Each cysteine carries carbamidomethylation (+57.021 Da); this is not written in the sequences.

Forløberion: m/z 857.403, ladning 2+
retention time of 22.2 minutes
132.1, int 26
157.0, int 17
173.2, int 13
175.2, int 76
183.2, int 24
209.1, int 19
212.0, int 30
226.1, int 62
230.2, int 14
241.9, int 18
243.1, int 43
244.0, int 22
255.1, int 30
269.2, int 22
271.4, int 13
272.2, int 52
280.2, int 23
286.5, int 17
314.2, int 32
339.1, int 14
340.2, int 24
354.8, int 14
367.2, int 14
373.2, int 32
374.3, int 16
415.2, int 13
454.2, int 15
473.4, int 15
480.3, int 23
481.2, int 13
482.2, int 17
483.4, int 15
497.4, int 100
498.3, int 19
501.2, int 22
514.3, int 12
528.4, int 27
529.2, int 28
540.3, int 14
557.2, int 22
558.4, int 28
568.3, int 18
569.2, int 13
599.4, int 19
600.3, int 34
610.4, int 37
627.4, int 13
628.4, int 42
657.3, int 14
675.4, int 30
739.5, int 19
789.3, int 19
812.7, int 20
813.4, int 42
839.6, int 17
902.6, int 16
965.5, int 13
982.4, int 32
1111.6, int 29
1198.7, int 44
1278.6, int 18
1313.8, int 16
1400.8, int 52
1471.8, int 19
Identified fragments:
y1	175.2
y2	272.2
y4	497.4
y5	610.4
y6	739.5
y8	982.4
y9	1111.6
y10	1198.7
y11	1313.8
y11++	657.3
y12	1400.8
y13	1471.8
b2	243.1
b3	314.2
y4-NH3	480.3
y8-NH3	965.5
b2-NH3	226.1
y4 isotope	498.3
Assignment: NQASDSENEELPKPR, probability 0.99
Elemental formula: C69H112N22O29
Calculated monoisotopic mass: 1712.7966 Da
Share of listed intensity explained: 42%
Bond coverage: 11 of 14
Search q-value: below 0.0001
Species: Homo sapiens
Observed mass: 1712.791 Da
Order not fixed by the main ion series: N1-Q2, N8-E9, P12-K13

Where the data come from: Organism(s): Homo sapiens. Sample conditions: run type: fraction series; strain: HCCLM3; material: cultured cells; health: hepatocellular carcinoma; medium: DMEM with 10% fetal bovine serum; extract: whole-cell lysate tryptic peptides, high-pH reversed-phase fractionated; fraction: 1. For digestion, trypsin was used. Instrument: Q Exactive HF (fragmentation by HCD). Expect fragment mass errors of up to 0.5 m/z.